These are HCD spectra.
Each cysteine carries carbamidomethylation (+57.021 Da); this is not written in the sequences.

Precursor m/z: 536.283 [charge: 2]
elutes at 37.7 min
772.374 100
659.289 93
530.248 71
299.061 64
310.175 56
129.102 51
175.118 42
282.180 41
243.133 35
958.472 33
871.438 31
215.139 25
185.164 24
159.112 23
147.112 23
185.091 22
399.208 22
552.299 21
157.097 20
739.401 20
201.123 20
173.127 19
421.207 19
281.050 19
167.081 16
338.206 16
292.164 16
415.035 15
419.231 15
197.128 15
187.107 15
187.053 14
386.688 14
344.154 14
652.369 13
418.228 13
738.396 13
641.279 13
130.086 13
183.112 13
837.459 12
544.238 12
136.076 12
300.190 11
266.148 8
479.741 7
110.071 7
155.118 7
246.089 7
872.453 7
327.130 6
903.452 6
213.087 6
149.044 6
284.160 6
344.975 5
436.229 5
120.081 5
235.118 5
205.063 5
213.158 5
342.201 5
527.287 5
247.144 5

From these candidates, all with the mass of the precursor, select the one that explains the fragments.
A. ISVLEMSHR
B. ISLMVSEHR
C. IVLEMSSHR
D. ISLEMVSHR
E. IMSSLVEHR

Answer: A (ISVLEMSHR). Counting the matched b and y ions gives 12 for A, 6 for B, 5 for C, 7 for D and 3 for E.

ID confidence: 99%
Peak assignments: 772.37: y6, 659.29: y5, 530.25: y4, 175.12: y1, 282.18: b3-H2O, 243.13: internal LE, 958.47: y8, 871.44: y7, 215.14: internal LE-CO, 185.16: internal VL-CO, 159.11: internal SV-CO, 399.21: y3, 201.12: b2, 173.13: a2, 187.11: internal SV, 386.69: y6^2+, 641.28: y5-H2O, 183.11: b2-H2O, 300.19: b3, 479.74: y8^2+, 110.07: imm. H, 436.23: y7^2+, 213.16: internal VL, 342.20: internal VLE